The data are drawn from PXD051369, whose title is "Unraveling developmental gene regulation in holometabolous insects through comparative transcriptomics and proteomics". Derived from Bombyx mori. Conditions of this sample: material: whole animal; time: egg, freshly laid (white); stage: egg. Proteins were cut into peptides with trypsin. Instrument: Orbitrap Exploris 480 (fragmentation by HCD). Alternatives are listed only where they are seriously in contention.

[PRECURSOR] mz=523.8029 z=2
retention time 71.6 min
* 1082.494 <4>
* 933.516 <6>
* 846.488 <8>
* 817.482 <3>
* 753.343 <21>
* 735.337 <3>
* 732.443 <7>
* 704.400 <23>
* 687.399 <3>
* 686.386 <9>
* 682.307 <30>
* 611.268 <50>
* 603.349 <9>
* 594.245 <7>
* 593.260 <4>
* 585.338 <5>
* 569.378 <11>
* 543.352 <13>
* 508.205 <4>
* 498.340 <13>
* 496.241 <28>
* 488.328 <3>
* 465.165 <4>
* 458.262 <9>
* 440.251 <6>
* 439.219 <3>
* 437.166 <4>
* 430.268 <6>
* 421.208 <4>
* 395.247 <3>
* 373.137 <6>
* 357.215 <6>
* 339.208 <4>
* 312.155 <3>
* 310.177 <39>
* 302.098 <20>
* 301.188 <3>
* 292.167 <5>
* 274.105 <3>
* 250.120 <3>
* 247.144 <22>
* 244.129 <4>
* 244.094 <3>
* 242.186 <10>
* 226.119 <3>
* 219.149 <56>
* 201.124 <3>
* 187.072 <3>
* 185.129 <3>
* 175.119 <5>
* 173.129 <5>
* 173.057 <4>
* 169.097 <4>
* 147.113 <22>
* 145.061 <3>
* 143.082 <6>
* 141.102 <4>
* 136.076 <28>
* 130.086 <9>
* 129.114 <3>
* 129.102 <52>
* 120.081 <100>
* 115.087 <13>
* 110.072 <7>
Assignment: LSNYAPLIR, probable
Error: -0.7 ppm
Bonds covered: 6 of 8
Order not shown by the fragments: P6-I8
Ion assignments: 136.08 imm Y | 498.34 y4 | 569.38 y5 | 458.26 y8-H2O++ | 846.49 y7 | 732.44 y6 | 933.52 y8 | 175.12 y1 | 173.13 a2 | 201.12 b2 | 129.11 imm R